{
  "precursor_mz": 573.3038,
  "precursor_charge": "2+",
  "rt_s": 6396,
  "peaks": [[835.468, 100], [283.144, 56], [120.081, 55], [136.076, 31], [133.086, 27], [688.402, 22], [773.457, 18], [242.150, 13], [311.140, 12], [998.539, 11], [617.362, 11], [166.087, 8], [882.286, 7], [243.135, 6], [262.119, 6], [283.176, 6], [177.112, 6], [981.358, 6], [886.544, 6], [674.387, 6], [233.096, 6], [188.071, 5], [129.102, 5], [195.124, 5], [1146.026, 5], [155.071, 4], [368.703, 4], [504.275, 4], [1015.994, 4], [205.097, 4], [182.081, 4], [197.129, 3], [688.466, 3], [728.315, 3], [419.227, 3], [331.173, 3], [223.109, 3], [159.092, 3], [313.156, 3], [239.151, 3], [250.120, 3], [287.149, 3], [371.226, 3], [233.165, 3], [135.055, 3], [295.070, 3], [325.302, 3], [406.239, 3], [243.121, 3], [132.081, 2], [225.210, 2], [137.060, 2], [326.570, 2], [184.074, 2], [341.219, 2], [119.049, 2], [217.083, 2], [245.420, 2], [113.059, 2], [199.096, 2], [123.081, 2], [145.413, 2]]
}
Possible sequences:
* FYFALRDTL | confident
Modified residues: none
Molecular formula: C56H80N12O14
Monoisotopic mass: 1144.5917 Da
Precursor mass error: +1.2 ppm
Intensity explained: 56%
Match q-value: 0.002
Neutral mass: 1144.593 Da
Order taken from the database: R6-L9
Peak assignments: 504.275 (y(4)+), 617.362 (y(5)+), 688.402 (y(6)+), 835.468 (y(7)+), 998.539 (y(8)+), 311.140 (b(2)+), 283.144 (a(2)+), 217.083 (internal DT), 120.081 (F immonium), 136.076 (Y immonium)

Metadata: Sample: Homo sapiens. Frozen tumour tissue was homogenised and lysed in CHAPS. MHC I complexes were immunoprecipitated with W6/32, eluted with acid and peptides desalted on C18 stage tips. Runs used a nanoLC Aurora 25 cm C18 column with a 106 min gradient on an Orbitrap Ascend in DDA mode. Take into account that no protease digestion was applied to these peptides. The instrument was Orbitrap Ascend.